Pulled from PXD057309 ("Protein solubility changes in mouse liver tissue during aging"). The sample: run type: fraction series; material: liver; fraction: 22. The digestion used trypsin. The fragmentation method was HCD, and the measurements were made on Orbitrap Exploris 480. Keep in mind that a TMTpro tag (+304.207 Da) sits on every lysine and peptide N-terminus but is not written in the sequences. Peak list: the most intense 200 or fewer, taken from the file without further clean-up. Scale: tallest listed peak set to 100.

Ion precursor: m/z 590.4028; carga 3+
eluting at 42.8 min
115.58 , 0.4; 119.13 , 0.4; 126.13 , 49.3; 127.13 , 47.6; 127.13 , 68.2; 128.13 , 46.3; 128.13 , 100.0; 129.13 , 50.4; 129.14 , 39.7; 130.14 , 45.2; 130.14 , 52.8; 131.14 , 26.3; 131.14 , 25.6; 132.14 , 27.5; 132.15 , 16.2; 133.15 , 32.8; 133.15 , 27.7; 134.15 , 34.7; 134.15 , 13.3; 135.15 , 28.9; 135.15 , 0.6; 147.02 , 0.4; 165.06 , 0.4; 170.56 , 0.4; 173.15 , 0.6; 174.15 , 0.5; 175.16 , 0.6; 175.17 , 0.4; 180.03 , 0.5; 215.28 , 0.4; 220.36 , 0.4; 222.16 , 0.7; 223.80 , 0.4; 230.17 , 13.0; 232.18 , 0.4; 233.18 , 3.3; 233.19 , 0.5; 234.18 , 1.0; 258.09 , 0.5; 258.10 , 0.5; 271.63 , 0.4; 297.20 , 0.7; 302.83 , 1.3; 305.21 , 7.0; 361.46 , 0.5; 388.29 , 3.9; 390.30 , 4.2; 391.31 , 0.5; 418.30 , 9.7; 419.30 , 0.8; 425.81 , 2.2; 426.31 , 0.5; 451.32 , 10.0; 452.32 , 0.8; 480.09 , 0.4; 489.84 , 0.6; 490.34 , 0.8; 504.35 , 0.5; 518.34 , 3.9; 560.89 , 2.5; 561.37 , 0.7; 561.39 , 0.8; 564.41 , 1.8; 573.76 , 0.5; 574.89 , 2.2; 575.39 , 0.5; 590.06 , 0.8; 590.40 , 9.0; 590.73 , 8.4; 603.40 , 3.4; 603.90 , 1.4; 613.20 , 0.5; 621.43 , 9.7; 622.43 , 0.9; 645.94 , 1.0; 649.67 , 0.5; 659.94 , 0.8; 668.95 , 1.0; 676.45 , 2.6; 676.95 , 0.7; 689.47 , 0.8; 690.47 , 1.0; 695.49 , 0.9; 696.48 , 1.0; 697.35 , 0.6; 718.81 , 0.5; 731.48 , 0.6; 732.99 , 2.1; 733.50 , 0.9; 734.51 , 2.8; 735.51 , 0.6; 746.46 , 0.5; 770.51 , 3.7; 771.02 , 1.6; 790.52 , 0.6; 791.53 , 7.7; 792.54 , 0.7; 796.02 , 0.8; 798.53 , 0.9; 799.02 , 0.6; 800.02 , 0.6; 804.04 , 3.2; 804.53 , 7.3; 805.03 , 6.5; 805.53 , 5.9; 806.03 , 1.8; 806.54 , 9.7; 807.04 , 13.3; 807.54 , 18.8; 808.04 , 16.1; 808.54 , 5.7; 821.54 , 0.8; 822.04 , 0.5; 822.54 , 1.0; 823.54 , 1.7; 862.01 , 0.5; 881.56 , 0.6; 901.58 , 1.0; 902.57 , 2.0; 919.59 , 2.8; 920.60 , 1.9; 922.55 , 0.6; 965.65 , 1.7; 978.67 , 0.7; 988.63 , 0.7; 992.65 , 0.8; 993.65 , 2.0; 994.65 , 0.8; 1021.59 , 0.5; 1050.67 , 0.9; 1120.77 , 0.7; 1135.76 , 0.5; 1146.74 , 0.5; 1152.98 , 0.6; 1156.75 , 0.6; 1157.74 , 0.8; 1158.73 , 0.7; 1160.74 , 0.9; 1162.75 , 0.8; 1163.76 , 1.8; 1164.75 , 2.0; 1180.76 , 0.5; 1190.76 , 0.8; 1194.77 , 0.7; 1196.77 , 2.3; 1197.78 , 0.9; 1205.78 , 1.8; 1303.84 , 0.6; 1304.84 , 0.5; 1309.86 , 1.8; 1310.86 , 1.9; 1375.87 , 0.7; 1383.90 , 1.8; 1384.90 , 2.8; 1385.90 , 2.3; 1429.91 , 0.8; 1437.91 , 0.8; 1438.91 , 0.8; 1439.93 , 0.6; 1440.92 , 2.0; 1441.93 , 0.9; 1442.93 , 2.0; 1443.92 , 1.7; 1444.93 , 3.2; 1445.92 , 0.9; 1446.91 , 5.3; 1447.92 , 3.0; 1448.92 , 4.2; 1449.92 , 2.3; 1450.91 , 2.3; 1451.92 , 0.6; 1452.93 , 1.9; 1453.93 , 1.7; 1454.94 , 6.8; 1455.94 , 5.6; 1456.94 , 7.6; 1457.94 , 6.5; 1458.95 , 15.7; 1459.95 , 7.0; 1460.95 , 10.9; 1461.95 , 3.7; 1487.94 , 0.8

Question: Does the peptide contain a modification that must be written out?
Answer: Nope.

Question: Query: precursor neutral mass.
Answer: With 1.00728 as the proton mass, (m/z − 1.00728) × 3 = 1768.187 Da.

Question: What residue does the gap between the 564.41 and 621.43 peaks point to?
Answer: That is a gap of 57.02, so it matches glycine (G) (residue mass 57.02).

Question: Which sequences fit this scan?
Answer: IKQGLGLK (confident)

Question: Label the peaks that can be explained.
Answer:
- reporter, 128.13
- reporter, 127.13
- reporter, 130.14
- reporter, 129.13
- reporter, 126.13
- reporter, 127.13
- reporter, 128.13
- reporter, 130.14
- reporter, 129.14
- reporter, 134.15
- reporter, 133.15
- reporter, 135.15
- reporter, 133.15
- reporter, 132.14
- reporter, 131.14
- reporter, 131.14
- reporter, 132.15
- reporter, 134.15
- y1+, 451.32
- b1+, 418.30
- y3+, 621.43
- prec+++, 590.40
- prec+++ 13C, 590.73
- y5+, 791.53
- whole tag, 305.21
- a1+, 390.30
- b4++, 518.34
- b6++, 603.40
- y4+, 734.51
- y6+, 919.59
- y7++, 676.45
- b2++, 425.81
- b5++, 574.89
- y6-NH3+, 902.57
- y6+ 13C, 920.60
- y2+, 564.41
- b6+, 1205.78
- b6++ 13C, 603.90
- y3+ 13C, 622.43
- b1+ 13C, 419.30
- b7++, 659.94
- y1+ 13C, 452.32
- y5+ 13C, 792.54
- y7++ 13C, 676.95
- b3+, 978.67
- b3++, 489.84
- internal KQGL, 731.48
- reporter, 135.15
- y4+ 13C, 735.51
- a1+ 13C, 391.31
- b5++ 13C, 575.39
- b2++ 13C, 426.31

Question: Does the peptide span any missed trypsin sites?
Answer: Missed after K2; count 1.

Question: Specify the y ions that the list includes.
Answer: y1, y2, y3, y4, y5, y6 and y7.

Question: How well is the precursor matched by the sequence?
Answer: The calculated m/z comes out at 590.3992, for an error of +6.2 ppm.